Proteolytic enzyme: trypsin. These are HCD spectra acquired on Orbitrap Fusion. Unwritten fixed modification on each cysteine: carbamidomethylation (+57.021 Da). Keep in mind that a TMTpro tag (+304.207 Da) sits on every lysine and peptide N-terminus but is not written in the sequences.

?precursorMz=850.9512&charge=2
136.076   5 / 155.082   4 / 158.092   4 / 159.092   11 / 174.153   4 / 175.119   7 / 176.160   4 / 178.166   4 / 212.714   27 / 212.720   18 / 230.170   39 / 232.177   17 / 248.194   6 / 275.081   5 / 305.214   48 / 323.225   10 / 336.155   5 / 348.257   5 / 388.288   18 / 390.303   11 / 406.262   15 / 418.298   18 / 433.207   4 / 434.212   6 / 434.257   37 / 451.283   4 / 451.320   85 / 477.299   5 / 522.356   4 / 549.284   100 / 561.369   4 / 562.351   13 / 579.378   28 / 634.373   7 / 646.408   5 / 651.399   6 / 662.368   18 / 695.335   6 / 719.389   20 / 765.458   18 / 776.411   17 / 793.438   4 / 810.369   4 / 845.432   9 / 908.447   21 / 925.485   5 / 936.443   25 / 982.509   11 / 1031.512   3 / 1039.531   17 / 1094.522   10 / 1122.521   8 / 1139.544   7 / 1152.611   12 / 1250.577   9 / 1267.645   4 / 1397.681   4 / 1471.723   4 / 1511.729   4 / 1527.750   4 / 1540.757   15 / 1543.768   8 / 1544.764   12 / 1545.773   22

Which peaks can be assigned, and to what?
451.320 is y1; 579.378 is y2; 765.458 is y3; 925.485 is y4; 982.509 is y5; 1039.531 is y6; 1152.611 is y7; 1267.645 is y8; 434.257 is b1; 549.284 is b2; 662.368 is b3; 719.389 is b4; 776.411 is b5; 936.443 is b6; 1122.521 is b7; 1250.577 is b8; 561.369 is y2-H2O; 562.351 is y2-NH3; 406.262 is a1; 634.373 is a3; 908.447 is a6; 1094.522 is a7; 275.081 is GGC internal; 159.092 is immonium W; 305.214 is tag ion

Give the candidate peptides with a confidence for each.
#1 EDLGGCWQK	very high

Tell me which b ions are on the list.
b1, b2, b3, b4, b5, b6, b7 and b8.

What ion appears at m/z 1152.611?
Peak m/z 1152.611 -> y7: the last 7 residues (LGGCWQK), charge 1+.

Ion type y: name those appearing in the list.
y1, y2, y3, y4, y5, y6, y7 and y8.

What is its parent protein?
FOS like 1, AP-1 transcription factor subunit (Ccdc85b, A0A8I6A834), residues 95 to 103 (shared; other genes: 1).